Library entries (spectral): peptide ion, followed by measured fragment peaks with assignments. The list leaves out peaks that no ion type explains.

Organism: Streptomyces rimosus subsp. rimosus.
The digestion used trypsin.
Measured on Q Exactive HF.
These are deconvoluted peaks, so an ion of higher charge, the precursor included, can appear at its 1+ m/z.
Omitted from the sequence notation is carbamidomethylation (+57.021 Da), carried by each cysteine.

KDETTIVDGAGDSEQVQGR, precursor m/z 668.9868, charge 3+
x=158.091 y=179 = y1-NH3
x=173.055 y=160 = int(DG)
x=175.120 y=734 = y1
x=227.102 y=269 = b2-NH3
x=232.141 y=577 = y2
x=244.093 y=131 = int(DGA)
x=258.108 y=132 = int(EQ)
x=272.125 y=121 = int(VDG)
x=360.199 y=706 = y3
x=459.268 y=631 = y4
x=557.261 y=149 = b5-H2O
x=570.301 y=180 = y5-NH3
x=575.265 y=122 = b5
x=587.328 y=757 = y5
x=660.354 y=141 = a6
x=688.352 y=973 = b6
x=716.372 y=430 = y6
x=787.423 y=340 = b7
x=803.403 y=973 = y7
x=884.441 y=124 = b8-H2O
x=902.452 y=207 = b8
x=918.429 y=372 = y8
x=957.448 y=127 = y9-H2O
x=959.466 y=397 = b9
x=975.451 y=999 = y9
x=1202.567 y=294 = b12
x=1218.533 y=134 = y12
Reliability: almost certain

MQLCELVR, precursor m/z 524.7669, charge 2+
x=84.045 y=54 = imm(E-H2O)
x=86.097 y=675 = imm(L/I)
x=101.072 y=64 = imm(Q)
x=102.056 y=53 = imm(E)
x=104.054 y=999 = imm(M)
x=112.088 y=31 = imm(R-NH3)
x=133.044 y=48 = imm(C(cam))
x=158.093 y=44 = y1-NH3
x=175.120 y=300 = y1
x=232.112 y=25 = a2
x=243.081 y=154 = b2-NH3
x=257.162 y=24 = y2-NH3
x=260.107 y=374 = b2
x=274.123 y=27 = int(LC)
x=274.188 y=54 = y2
x=290.081 y=37 = int(CE)
x=338.678 y=31 = y5++
x=373.192 y=31 = b3
x=385.153 y=27 = int(LCE-H2O)
x=387.272 y=106 = y3
x=403.166 y=84 = int(LCE)
x=516.248 y=30 = int(LCEL)
x=516.314 y=90 = y4
x=676.347 y=450 = y5
x=789.431 y=854 = y6
x=899.479 y=158 = y7-H2O
x=900.463 y=213 = y7-NH3
x=917.490 y=144 = y7
Reliability: almost certain

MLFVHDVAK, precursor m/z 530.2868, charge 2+
x=84.082 y=563 = imm(K-NH3)
x=86.097 y=943 = imm(L/I)
x=104.054 y=456 = imm(M)
x=110.072 y=654 = imm(H)
x=120.081 y=275 = imm(F)
x=129.103 y=730 = y1-H2O
x=130.087 y=206 = y1-NH3
x=143.119 y=160 = int(VA-CO)
x=147.113 y=381 = y1
x=171.113 y=96 = int(VA)
x=217.138 y=999 = a2
x=218.150 y=70 = y2
x=245.133 y=313 = b2
x=253.094 y=178 = int(HD)
x=317.219 y=72 = y3
x=352.162 y=184 = int(VHD)
x=392.199 y=83 = b3
x=432.247 y=111 = y4
x=499.231 y=186 = int(FVHD)
x=569.305 y=309 = y5
x=668.374 y=167 = y6
x=815.443 y=520 = y7
x=928.523 y=83 = y8
Reliability: almost certain

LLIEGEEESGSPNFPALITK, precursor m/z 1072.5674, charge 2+
x=147.113 y=109 = y1
x=199.181 y=316 = a2
x=227.176 y=701 = b2
x=248.162 y=260 = y2
x=282.181 y=137 = int(PAL)
x=300.156 y=181 = int(IEG)
x=316.114 y=130 = int(EGE)
x=340.262 y=116 = b3
x=356.219 y=111 = int(LIE)
x=361.245 y=201 = y3
x=429.199 y=804 = int(IEGE)
x=474.332 y=107 = y4
x=642.421 y=999 = y6
x=784.415 y=136 = b7
x=1000.591 y=958 = y9
x=1087.619 y=208 = y10
x=1144.646 y=288 = y11
x=1231.673 y=538 = y12
x=1360.717 y=328 = y13
x=1489.759 y=289 = y14
x=1675.827 y=268 = y16
x=1804.869 y=205 = y17
Reliability: highly likely